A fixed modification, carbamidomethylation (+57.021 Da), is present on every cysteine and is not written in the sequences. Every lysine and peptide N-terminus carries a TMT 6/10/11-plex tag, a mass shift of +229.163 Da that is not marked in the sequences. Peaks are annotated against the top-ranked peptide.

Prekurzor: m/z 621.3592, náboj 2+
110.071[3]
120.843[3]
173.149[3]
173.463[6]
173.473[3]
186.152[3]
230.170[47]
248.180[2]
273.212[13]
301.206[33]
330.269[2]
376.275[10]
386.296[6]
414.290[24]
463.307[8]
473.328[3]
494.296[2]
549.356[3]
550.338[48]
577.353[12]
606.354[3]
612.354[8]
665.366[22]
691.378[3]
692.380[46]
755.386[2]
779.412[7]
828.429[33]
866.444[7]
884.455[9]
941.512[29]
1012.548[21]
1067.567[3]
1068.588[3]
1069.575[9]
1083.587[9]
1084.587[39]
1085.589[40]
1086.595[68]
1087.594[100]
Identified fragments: {"230.170": "intact tag", "273.212": "a1", "301.206": "b1", "376.275": "y1", "386.296": "a2", "414.290": "b2", "463.307": "y2", "549.356": "a3", "550.338": "y3", "577.353": "b3", "612.354": "precursor-18^2", "665.366": "y4", "692.380": "b4", "779.412": "b5", "828.429": "y5", "866.444": "b6", "941.512": "y6"}
Best hit: ALYDSSK (0.99)
Mods: only the fixed ones
Monoisotopic mass: 1240.7069 Da
Mass error: -2.5 ppm
Intensity explained: 51%
Cleavages seen: 6 of 6
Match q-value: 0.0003
Organism: Chaetomium thermophilum
Precursor neutral mass: 1240.704 Da

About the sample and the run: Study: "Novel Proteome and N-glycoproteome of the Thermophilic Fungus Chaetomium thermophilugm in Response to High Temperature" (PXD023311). The sample comes from Thermochaetoides thermophila. Conditions of this sample: strain: CGMCC 3.17990; material: mycelium; medium: CCM medium; time: 3 days growth; temperature: 30, 50 and 55 °C mixed in one TMT set; fraction: 4. The proteins had been digested by trypsin. The mass spectrometer used was Q Exactive Plus, with HCD as the fragmentation method.